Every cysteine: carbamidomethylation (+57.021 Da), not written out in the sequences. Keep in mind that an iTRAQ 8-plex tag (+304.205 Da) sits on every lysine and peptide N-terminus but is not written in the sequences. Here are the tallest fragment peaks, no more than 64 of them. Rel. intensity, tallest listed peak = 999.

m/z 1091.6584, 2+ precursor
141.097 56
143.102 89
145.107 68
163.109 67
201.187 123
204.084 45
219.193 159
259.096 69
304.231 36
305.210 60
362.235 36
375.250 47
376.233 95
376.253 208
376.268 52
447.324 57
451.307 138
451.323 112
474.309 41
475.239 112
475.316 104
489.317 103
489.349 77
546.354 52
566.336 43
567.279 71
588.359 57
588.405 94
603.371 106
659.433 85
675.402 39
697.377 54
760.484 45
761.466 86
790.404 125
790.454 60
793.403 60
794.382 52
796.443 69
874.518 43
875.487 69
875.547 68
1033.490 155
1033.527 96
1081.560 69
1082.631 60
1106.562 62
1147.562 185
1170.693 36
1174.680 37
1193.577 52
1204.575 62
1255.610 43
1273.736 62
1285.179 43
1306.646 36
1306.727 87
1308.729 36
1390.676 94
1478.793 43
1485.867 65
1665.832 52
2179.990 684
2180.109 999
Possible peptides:
#1 AVQTGLGTAAVIVMDK (99%)
PTMs: only the fixed ones | Molecular formula: C82[13C]14H168N24[15N]2O28S | Calculated monoisotopic mass: 2181.2652 Da | Intensity explained: 19% | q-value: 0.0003 | Taxon: Arachis hypogaea | Order taken from the database: T4-L6, G7-A10
Peak labels:
whole tag 305.21
b1 376.25
a2 447.32
y1 451.32
b2 475.32
y2 566.34
b3 603.37
y3 697.38
y13++ 790.45
y4 796.44
b6 874.52
p-H2O++ 1082.63
b10 1174.68
b11 1273.74
y10 1308.73
b13 1485.87

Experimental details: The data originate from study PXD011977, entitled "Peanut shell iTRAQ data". Sample organism: Arachis hypogaea. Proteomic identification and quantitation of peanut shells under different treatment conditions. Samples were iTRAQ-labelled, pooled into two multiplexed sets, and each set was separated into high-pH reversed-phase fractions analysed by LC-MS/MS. Conditions of this sample: run type: fraction series; material: shell; extract: high-pH reversed-phase peptide fraction; itraq channels: mixed treatment conditions. Proteins were digested with trypsin. Analysis was carried out on TripleTOF 5600.